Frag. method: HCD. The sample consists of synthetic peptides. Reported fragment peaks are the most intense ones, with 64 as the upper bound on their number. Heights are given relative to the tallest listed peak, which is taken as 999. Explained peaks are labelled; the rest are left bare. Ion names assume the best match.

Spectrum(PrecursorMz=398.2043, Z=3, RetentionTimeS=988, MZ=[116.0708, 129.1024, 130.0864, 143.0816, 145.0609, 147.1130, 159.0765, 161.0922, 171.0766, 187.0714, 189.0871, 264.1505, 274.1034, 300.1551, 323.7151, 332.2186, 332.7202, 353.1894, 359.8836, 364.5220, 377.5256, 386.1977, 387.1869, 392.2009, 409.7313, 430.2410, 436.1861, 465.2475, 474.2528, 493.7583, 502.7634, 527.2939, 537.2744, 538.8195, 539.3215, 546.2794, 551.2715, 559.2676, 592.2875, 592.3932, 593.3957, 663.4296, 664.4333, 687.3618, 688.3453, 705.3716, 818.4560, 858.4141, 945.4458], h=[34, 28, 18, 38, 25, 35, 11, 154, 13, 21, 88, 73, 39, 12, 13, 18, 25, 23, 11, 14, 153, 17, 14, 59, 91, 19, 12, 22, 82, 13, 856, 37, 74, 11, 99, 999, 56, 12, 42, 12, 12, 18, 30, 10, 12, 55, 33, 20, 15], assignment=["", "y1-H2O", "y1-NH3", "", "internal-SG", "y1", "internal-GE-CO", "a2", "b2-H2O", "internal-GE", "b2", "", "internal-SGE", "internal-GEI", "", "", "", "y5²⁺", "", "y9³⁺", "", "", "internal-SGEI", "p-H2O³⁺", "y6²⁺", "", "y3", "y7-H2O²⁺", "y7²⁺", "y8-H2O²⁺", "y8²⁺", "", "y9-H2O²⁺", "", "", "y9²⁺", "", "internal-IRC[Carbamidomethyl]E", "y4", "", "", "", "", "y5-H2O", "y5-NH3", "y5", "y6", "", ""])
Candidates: {"TSGEIIRC[Carbamidomethyl]EK": "very strong"}
Calculated monoisotopic mass: 1191.5918 Da | Explained intensity: 80% | Backbone bonds with an ion: 8 of 9 | Precursor neutral mass: 1191.591 Da